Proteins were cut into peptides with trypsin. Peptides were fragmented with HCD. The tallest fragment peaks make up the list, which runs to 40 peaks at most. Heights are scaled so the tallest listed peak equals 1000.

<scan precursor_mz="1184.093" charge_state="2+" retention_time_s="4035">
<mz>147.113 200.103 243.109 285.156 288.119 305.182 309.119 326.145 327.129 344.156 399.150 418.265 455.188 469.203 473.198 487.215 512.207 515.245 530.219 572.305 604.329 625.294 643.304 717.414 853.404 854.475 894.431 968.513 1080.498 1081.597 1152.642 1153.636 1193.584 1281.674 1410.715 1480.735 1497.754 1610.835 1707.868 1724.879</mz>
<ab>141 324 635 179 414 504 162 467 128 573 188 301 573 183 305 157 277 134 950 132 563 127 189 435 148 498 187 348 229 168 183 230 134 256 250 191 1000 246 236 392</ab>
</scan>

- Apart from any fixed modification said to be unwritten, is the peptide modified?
  Yes, it carries carbamylation on the N-terminus.

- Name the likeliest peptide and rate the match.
    [Carbamyl]-AQTEGINISEEALNHLGEIGTK, probability 0.99

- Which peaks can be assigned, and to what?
  y1 147.113 | y3 305.182 | y4 418.265 | y6 604.329 | y7 717.414 | y8 854.475 | y9 968.513 | y10 1081.597 | y11 1152.642 | y12 1281.674 | y13 1410.715 | y14 1497.754 | y15 1610.835 | y16 1724.879 | b2 243.109 | b3 344.156 | b4 473.198 | b5 530.219 | b6 643.304 | y14-17 1480.735 | b3-18 326.145 | b3-17 327.129 | b4-18 455.188 | b5-18 512.207 | b6-18 625.294 | b8-17 853.404 | internal GIN 285.156 | internal TEG 288.119 | y11+i 1153.636

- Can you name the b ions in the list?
  b2, b3, b4, b5 and b6.

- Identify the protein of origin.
  RuvB-like 1 (RUVBL1, Q9Y265), residues 379 to 400.

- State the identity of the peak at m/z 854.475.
  Peak at m/z 854.475, assigned y8: the last 8 residues (HLGEIGTK), charge 1+.

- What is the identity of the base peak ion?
  The identity of the m/z 1497.754 peak is y14: the last 14 residues (SEEALNHLGEIGTK), charge 1+.